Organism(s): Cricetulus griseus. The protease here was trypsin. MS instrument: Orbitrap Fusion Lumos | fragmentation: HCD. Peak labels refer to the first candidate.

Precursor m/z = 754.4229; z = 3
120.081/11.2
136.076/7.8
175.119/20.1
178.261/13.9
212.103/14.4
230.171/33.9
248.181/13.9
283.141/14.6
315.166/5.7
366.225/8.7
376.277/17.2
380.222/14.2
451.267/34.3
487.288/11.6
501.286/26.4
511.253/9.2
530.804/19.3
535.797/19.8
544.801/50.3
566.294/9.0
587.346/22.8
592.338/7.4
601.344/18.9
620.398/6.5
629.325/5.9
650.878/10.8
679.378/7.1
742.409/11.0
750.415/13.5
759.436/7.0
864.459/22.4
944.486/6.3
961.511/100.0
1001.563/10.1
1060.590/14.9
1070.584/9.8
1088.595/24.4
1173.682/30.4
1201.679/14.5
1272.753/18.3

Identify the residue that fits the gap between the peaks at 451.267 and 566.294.
The gap is 115.027, which matches aspartate (D), residue mass 115.027.

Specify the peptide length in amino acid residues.
A total of 17 residues.

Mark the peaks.
120.08 → Imm-F
136.08 → Imm-Y
175.12 → y1
212.10 → int(PN)
230.17 → intact tag
283.14 → int(PNA)
380.22 → b4^2+
451.27 → y3
501.29 → b6^2+
511.25 → int(PNALD)
535.80 → b7-H2O^2+
544.80 → b7^2+
566.29 → y4
592.34 → b8-H2O^2+
601.34 → b8^2+
650.88 → b9^2+
679.38 → y5
742.41 → b4-NH3
750.42 → y6
759.44 → b4
864.46 → y7
944.49 → y8-NH3
961.51 → y8
1001.56 → b6
1060.59 → y9
1070.58 → b7-H2O
1088.60 → b7
1173.68 → a8
1201.68 → b8

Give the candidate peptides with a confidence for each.
[TMT6plex]-RFPELESLVPNALDYIR
Reliability: 0.99

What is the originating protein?
U4/U6 small nuclear ribonucleoprotein Prp31 (Prpf31, A0A8C2LMM4), residues 121 to 137 (shared; other genes: 2).

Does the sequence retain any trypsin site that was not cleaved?
1; cleavage was missed after R1.